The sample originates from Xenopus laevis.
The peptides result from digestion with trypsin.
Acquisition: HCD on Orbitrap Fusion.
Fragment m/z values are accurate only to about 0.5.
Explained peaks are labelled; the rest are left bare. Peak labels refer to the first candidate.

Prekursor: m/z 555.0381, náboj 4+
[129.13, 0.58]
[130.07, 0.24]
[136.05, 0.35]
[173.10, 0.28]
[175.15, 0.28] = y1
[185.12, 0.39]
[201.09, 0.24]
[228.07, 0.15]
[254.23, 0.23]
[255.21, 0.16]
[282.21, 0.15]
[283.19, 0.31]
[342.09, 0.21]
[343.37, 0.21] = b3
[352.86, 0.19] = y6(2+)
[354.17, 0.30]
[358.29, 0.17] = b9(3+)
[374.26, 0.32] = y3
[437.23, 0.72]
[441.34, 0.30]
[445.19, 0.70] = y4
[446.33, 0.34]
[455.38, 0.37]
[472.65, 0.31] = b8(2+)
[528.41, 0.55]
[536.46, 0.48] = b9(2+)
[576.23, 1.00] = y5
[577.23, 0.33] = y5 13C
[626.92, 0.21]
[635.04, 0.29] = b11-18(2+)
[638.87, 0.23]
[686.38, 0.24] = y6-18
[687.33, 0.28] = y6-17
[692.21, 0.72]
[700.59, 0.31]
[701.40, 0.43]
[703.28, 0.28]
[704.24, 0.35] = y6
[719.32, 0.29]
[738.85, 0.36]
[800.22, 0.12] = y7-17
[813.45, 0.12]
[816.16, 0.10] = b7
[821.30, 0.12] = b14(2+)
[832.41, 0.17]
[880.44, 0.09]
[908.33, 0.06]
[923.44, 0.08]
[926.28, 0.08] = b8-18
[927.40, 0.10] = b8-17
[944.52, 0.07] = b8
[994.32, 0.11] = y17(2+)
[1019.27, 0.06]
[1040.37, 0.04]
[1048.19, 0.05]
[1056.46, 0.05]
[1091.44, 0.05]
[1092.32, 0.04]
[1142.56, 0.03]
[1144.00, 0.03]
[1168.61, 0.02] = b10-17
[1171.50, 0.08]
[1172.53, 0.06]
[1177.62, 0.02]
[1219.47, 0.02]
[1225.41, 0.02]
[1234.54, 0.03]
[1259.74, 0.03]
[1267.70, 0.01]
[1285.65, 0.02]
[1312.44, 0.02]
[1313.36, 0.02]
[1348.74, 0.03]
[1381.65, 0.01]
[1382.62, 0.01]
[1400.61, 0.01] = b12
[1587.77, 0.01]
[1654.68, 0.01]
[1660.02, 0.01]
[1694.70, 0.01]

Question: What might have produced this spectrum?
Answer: QTIAHQHQQLTNLQMAAQR [99%]

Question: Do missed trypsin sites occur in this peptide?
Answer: There are none.

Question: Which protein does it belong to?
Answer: RRM domain-containing protein (XELAEV_18032548mg, A0A974CQ70), residues 87 to 105.